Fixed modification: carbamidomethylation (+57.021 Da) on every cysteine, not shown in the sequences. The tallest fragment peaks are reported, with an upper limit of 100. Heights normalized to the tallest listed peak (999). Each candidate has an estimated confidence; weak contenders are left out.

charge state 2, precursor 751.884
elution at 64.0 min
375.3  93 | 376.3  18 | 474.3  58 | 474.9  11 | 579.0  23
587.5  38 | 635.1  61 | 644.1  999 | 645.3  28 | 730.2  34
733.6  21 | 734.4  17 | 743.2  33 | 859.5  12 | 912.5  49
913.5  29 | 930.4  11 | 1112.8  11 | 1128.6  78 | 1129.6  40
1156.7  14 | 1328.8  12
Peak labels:
- y11(2+) or y6, 644.1
- y3, 375.3
- b10, 1128.6
- y11-18(2+), 635.1
- y8(2+), 474.3
- b10 isotope, 1129.6
- y10(2+), 587.5
- p-18(2+), 743.2
- y3 isotope, 376.3
- b12, 1328.8
- b7, 859.5
Peptide call: TDLPEFRPGDTVR [0.90]
Mods: none; Formula: C65H103N19O22; Calculated monoisotopic mass: 1501.7525 Da; Intensity explained: 85%; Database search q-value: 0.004; Source protein: Large ribosomal subunit protein bL19 (rplS, A0A7W0BXH4); Residues: 16-28; Measured neutral mass: 1501.753 Da

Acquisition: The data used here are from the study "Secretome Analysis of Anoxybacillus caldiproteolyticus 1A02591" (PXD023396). The sample was sourced from Thermaerobacillus caldiproteolyticus. Conditions of this sample: strain: 1A02591; material: culture supernatant (secretome); medium: casein medium (0.3% casein, 0.2% yeast extract, artificial seawater, pH 7.5); time: 12 h growth at 55°C; extract: TCA/acetone precipitated proteins, trypsin digest; genome: JAEILW000000000. Digest: trypsin. Instrument and fragmentation method: LTQ Orbitrap Elite, CID. Fragment tolerance: 0.5 m/z.